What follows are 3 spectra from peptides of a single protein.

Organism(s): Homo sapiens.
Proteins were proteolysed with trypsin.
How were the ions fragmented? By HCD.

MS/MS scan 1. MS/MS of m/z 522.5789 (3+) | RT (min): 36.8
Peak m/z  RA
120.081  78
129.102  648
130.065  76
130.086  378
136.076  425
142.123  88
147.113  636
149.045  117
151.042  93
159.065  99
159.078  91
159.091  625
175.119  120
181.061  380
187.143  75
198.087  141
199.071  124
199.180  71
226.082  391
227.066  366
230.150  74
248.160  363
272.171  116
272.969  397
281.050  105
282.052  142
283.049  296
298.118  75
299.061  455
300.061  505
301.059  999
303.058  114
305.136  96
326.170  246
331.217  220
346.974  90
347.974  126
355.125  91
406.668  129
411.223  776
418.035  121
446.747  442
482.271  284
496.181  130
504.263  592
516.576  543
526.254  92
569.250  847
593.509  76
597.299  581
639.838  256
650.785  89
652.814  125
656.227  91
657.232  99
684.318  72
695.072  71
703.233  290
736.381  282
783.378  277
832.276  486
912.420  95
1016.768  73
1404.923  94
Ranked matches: {"QDEWDRPLDYTK": "99%"}
Fragment annotation: y1-H2O+ (129.10) | y1-NH3+ (130.09) | immonium Y (136.08) | y1+ (147.11) | immonium W (159.09) | b2-H2O+ (226.08) | b2-NH3+ (227.07) | y2-H2O+ (230.15) | y2+ (248.16) | PLD internal (326.17) | b3-H2O+ (355.13) | b6-H2O++ (406.67) | y3+ (411.22) | y7++ (446.75) | DRPL internal (482.27) | y8++ (504.26) | p-H2O+++ (516.58) | y4+ (526.25) | b9-H2O++ (569.25) | y9++ (597.30) | b10-H2O++ (650.79) | y10-H2O++ (652.81) | b5-H2O+ (656.23) | y6+ (736.38)

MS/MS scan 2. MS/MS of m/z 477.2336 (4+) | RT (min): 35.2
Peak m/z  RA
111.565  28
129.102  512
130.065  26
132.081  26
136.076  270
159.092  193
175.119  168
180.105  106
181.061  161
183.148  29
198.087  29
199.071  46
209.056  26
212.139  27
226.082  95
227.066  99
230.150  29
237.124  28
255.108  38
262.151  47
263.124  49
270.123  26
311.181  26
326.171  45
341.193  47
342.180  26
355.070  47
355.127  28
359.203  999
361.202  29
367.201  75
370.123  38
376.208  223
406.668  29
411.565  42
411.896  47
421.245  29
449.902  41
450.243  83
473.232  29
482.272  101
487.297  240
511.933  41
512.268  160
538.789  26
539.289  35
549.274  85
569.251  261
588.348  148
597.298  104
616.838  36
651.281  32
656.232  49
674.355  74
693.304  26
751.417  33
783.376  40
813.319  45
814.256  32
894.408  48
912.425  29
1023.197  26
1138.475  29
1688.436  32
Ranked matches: {"QDEWDRPLDYTKPSR": "99%"}
Fragment annotation: immonium Y (136.08) | immonium W (159.09) | y1+ (175.12) | y3++ (180.11) | TK-H2O internal (212.14) | b2-H2O+ (226.08) | b2-NH3+ (227.07) | TK internal (230.15) | y2+ (262.15) | PLD internal (326.17) | y3-H2O+ (341.19) | y3-NH3+ (342.18) | b3-H2O+ (355.13) | y3+ (359.20) | y6-H2O++ (367.20) | y6++ (376.21) | b6-H2O++ (406.67) | y10+++ (411.57) | y10+++ M+1 (411.90) | y11+++ (449.90) | DRPL internal (482.27) | y4+ (487.30) | y12+++ (511.93) | y9++ (538.79) | b9-H2O++ (569.25) | y5+ (588.35) | y10++ (616.84) | b10-NH3++ (651.28) | b5-H2O+ (656.23) | y11++ (674.36) | y6+ (751.42) | b6-NH3+ (813.32) | b9-NH3+ (1138.48)

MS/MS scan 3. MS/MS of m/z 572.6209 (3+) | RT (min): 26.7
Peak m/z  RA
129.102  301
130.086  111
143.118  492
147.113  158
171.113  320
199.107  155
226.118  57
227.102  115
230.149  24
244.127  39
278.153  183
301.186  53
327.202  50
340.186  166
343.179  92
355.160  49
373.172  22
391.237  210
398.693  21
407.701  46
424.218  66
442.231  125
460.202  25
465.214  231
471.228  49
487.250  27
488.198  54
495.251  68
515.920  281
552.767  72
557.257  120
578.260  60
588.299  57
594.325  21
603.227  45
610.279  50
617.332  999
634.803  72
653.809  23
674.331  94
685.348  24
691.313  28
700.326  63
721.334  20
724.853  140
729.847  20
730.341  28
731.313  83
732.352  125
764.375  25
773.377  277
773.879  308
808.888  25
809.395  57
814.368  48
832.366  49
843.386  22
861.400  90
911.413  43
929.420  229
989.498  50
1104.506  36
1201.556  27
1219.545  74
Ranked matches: {"VAPTKDDKEDPELMK": "99%"}
Fragment annotation: y1-H2O+ (129.10) | y1-NH3+ (130.09) | a2+ (143.12) | y1+ (147.11) | b2+ (171.11) | PT internal (199.11) | PE internal (227.10) | TK internal (230.15) | KD internal (244.13) | y2+ (278.15) | PTK internal (327.20) | PEL internal (340.19) | DKE-H2O internal (355.16) | DKE internal (373.17) | y3+ (391.24) | PTKD internal (442.23) | TKDD internal (460.20) | PELM internal (471.23) | KDDK internal (487.25) | DDKE internal (488.20) | y8++ (495.25) | y13+++ (515.92) | y9++ (552.77) | PTKDD internal (557.26) | b6-H2O+ (594.33) | y10++ (610.28) | y5+ (617.33) | y11++ (674.33) | PTKDDK internal (685.35) | y12++ (724.85) | y6+ (732.35) | y13-H2O++ (764.38) | y13++ (773.38) | y13++ M+1 (773.88) | y14++ (808.89) | y7-H2O+ (843.39) | y7+ (861.40) | y8+ (989.50) | y10+ (1219.55)

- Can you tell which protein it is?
  Myelin transcription factor 1 (MYT1, Q01538).

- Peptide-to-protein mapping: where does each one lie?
  QDEWDRPLDYTK (725-736), QDEWDRPLDYTKPSR (725-739), VAPTKDDKEDPELMK (878-892).

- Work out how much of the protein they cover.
  covered=30; length=1121 residues; coverage=3%